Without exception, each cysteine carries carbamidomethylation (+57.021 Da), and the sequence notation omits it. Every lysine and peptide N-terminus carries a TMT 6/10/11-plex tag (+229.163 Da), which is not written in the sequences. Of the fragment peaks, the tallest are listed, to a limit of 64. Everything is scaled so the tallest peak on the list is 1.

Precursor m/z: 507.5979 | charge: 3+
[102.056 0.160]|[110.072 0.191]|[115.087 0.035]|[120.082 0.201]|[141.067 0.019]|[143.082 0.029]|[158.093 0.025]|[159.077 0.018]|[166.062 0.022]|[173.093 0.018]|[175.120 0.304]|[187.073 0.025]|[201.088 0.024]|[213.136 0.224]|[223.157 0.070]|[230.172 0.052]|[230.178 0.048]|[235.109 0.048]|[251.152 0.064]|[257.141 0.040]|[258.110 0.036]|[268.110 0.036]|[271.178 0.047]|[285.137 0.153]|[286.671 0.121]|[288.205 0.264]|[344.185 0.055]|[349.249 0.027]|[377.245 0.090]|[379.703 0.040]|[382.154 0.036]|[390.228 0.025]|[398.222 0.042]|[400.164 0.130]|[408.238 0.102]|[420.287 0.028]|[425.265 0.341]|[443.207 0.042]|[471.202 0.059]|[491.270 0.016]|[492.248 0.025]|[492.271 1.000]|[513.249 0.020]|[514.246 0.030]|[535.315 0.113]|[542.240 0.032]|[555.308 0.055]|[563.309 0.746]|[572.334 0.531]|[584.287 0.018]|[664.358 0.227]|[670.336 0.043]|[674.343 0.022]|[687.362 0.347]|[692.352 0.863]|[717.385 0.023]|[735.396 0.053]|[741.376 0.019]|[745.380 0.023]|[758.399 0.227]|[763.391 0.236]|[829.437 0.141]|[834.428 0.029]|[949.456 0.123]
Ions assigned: 102.056 is imm(E), 110.072 is imm(H), 115.087 is internal AA-CO, 120.082 is imm(F), 143.082 is internal AA, 158.093 is y1-NH3, 159.077 is internal DA-CO, 173.093 is internal AE-CO, 175.120 is y1, 187.073 is internal DA, 201.088 is internal AE, 213.136 is y3++, 223.157 is internal HI-CO, 230.172 is cleaved tag, 251.152 is internal HI, 257.141 is internal FH-CO, 258.110 is internal AAD, 271.178 is y2-NH3, 285.137 is internal FH, 286.671 is y4++, 288.205 is y2, 344.185 is y5++, 349.249 is a1, 377.245 is b1, 379.703 is y6++, 398.222 is internal FHI, 400.164 is internal DFH, 408.238 is y3-NH3, 425.265 is y3, 471.202 is internal ADFH, 492.271 is b2, 513.249 is internal DFHI, 535.315 is a3, 555.308 is y4-NH3, 563.309 is b3, 572.334 is y4, 664.358 is a4, 670.336 is y5-NH3, 674.343 is b4-H2O, 687.362 is y5, 692.352 is b4, 735.396 is a5, 741.376 is y6-NH3, 745.380 is b5-H2O, 758.399 is y6, 763.391 is b5, 829.437 is y7, 834.428 is b6, 949.456 is b7
Interpretation: FDAEAADFHIR (firm, 99%)
Monoisotopic mass: 1519.7622 Da; Mass error: +6.3 ppm; Explained intensity: 95%; Bond coverage: 10 of 10; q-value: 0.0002; Protein: YlqD protein (Dhaf_0734, B8FW12); Protein positions: 70-80; Precursor neutral mass: 1519.772 Da

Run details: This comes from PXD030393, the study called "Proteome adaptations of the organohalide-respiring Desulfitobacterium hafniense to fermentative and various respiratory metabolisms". The material is from Desulfitobacterium hafniense DCB-2. Conditions of this sample: strain: DCB-2; material: cells; extract: OFF-Gel peptide fraction; fraction: 02. Proteins were proteolysed with trypsin. Data were collected with HCD fragmentation on Orbitrap Fusion Lumos.